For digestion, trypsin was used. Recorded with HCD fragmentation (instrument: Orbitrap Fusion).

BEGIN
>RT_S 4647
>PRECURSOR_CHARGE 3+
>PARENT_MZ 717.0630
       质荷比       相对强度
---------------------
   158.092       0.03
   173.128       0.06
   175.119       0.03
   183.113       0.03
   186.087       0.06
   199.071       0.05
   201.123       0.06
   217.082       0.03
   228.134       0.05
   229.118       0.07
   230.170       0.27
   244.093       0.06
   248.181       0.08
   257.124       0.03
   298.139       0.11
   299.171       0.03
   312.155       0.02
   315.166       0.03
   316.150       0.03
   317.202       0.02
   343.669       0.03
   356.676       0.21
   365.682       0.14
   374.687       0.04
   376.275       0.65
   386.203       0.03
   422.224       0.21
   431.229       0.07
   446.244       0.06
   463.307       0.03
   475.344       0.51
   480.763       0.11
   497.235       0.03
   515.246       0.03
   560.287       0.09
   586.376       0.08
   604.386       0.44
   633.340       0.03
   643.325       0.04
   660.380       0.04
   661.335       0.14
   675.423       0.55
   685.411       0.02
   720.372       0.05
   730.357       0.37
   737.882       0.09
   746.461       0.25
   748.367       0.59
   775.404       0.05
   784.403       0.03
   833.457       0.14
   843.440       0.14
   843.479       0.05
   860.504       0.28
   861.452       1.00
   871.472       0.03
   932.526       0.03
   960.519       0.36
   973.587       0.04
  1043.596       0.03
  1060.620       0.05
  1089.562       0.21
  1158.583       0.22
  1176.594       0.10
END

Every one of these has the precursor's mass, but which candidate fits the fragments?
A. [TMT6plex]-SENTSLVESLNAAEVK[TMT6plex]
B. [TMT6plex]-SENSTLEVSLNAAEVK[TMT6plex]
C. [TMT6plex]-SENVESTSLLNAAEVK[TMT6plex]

A: [TMT6plex]-SENTSLVESLNAAEVK[TMT6plex]. The number of matched b and y ions is 17 for A, 15 for B and 11 for C.

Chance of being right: 99%
Assigned peaks:
376.275	y1
475.344	y2
604.386	y3
675.423	y4
746.461	y5
860.504	y6
973.587	y7
1060.620	y8
317.202	b1
446.244	b2
560.287	b3
661.335	b4
748.367	b5
861.452	b6
960.519	b7
1089.562	b8
1176.594	b9
586.376	y3-18
843.479	y6-17
1043.596	y8-17
643.325	b4-18
730.357	b5-18
843.440	b6-18
1158.583	b9-18
633.340	a4
720.372	a5
833.457	a6
932.526	a7
158.092	internal-NA-28
173.128	internal-SL-28
183.113	internal-SL-18
186.087	internal-NA
199.071	internal-ES-18
201.123	internal-SL
217.082	internal-ES
228.134	internal-LN
229.118	internal-VE
244.093	internal-EN
257.124	internal-NAA
298.139	internal-VES-18
299.171	internal-LNA
315.166	internal-SLN
316.150	internal-VES
386.203	internal-SLNA
230.170	whole tag